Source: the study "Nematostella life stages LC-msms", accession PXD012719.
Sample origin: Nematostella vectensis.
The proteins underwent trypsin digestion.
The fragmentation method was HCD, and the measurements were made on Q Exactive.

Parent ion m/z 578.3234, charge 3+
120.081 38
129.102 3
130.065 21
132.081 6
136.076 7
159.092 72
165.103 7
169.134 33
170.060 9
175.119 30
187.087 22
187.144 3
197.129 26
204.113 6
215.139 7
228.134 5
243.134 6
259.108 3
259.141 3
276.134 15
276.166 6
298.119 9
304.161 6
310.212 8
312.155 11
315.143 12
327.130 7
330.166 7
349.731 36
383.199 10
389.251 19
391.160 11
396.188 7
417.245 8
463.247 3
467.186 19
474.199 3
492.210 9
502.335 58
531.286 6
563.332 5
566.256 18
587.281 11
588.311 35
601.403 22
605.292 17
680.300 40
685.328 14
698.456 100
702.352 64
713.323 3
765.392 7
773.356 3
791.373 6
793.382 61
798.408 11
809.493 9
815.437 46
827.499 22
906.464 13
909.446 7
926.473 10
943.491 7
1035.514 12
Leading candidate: DDVHVNILEPVIITR, 0.99
Formula: C77H129N21O24; Theoretical neutral mass: 1731.9519 Da; Bond coverage: 11 of 14; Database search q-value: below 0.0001; From protein: Uncharacterized protein (NEMVEDRAFT_v1g247592, A7SV43); Protein's organism: Nematostella vectensis
Annotation: y1+ +R (175.119), y2+ +T (276.166), y3+ +I (389.251), y4+ +I (502.335), y5+ +V (601.403), y6+ +P (698.456), y6++ (349.731), y7+ +E (827.499), b4+ (467.186), b5+ +V (566.256), b6+ +N (680.300), b7+ +I (793.382), b8+ +L (906.464), b9+ +E (1035.514), y2-NH3+ (259.141), y7-H2O+ (809.493), a7+ (765.392), int(PV-CO) (169.134), int(IT-CO) (187.144), int(PV) (197.129), int(IT) (215.139), int(NI) (228.134), int(LE) (243.134), int(PVI) (310.212)